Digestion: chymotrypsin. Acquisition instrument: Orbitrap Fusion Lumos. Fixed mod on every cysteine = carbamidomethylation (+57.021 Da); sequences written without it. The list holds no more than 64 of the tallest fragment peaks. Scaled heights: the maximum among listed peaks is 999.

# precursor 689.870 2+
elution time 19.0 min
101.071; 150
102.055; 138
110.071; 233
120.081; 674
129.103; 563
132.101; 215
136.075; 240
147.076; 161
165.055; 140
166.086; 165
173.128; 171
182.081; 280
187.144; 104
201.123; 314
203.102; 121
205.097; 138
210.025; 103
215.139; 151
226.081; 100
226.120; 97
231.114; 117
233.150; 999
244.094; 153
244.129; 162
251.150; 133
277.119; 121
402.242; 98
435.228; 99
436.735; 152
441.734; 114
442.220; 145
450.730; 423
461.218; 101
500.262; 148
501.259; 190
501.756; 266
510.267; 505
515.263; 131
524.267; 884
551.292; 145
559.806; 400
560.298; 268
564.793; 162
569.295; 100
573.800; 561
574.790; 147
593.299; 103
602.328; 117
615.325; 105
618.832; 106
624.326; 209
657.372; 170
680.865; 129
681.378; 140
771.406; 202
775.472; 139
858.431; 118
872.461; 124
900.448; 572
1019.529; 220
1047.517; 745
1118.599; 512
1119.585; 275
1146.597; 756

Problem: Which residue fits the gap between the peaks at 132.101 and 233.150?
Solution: Observed difference: 101.049. Matching residue: threonine (T). Residue mass: 101.048.

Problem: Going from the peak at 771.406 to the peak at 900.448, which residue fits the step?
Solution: The interval measures 129.042 and matches glutamate (E), residue mass 129.043.

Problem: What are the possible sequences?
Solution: KRTAAENEFVTL
Confidence in the match: near certain

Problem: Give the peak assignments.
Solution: 233.150 = y2, 524.267 = b9 2+, 1146.597 = b10, 1047.517 = b9, 120.081 = imm(F), 900.448 = b8, 573.800 = b10 2+, 1118.599 = a10, 450.730 = b8 2+, 201.123 = VT internal, 1019.529 = a9, 132.101 = y1, 624.326 = b11 2+, 771.406 = b7, 173.128 = VT-CO internal, 657.372 = b6, 244.129 = TAA internal, 564.793 = b10-H2O 2+, 244.094 = EN internal, 215.139 = y2-H2O, 442.220 = b8-NH3 2+, 102.055 = imm(E), 515.263 = b9-H2O 2+, 680.865 = precursor-H2O 2+, 872.461 = a8, 277.119 = EF internal, 441.734 = b8-H2O 2+, 615.325 = b11-H2O 2+, 226.081 = EN-H2O internal, 226.120 = TAA-H2O internal

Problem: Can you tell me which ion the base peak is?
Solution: The m/z 233.150 peak is y2, meaning the last 2 residues (TL), charge 1+.

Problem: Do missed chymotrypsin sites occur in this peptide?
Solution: The missed-cleavage count is 1, with no cut after F9.